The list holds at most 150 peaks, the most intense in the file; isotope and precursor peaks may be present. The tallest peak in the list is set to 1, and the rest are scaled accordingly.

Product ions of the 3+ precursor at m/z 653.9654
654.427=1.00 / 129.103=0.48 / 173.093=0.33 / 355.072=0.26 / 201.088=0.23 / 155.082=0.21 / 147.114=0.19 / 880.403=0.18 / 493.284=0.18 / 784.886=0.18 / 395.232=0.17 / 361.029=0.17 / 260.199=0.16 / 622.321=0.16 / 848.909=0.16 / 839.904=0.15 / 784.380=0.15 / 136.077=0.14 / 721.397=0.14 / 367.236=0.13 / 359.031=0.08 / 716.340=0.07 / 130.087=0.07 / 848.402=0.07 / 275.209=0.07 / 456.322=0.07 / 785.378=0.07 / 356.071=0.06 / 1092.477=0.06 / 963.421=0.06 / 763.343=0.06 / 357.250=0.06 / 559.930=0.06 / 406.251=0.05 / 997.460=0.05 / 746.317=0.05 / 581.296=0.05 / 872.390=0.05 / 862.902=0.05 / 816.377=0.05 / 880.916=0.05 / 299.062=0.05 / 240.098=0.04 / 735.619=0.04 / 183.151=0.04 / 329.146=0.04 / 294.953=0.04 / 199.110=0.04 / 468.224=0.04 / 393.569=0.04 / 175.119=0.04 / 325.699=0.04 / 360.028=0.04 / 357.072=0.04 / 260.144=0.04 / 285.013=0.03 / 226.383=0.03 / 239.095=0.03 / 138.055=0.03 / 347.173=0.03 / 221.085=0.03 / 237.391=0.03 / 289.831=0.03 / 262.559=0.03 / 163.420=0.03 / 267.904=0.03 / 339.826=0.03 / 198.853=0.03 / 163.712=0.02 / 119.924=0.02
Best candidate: AEQAERYDEM(ox)VESMKK
Estimated confidence: very strong, 99%
Modified residues: oxidation on M10
Chemical formula: C80H130N22O31S2
Calculated mass: 1958.8714 Da
Error: +1.5 ppm
Matched intensity: 42%
Backbone bonds with an ion: 12 of 15
Residues whose order the peaks leave open: A1-E2, A4-E5, R6-Y7
Annotation: 129.103 -> y1-H2O | 130.087 -> y1-NH3 | 136.077 -> Imm-Y | 147.114 -> y1 | 173.093 -> a2 | 201.088 -> b2 | 275.209 -> y2 | 329.146 -> b3 | 406.251 -> y3 | 493.284 -> y4 | 622.321 -> y5 | 716.340 -> y11++ | 721.397 -> y6 | 784.380 -> y13-CH4SO++ | 784.886 -> y13-CH4SO++ M+1 | 816.377 -> y13++ | 848.402 -> b7 | 880.403 -> y14++ | 963.421 -> b8 | 997.460 -> y8 | 1092.477 -> b9

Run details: The material is from Homo sapiens. The peptide ions were fragmented by HCD.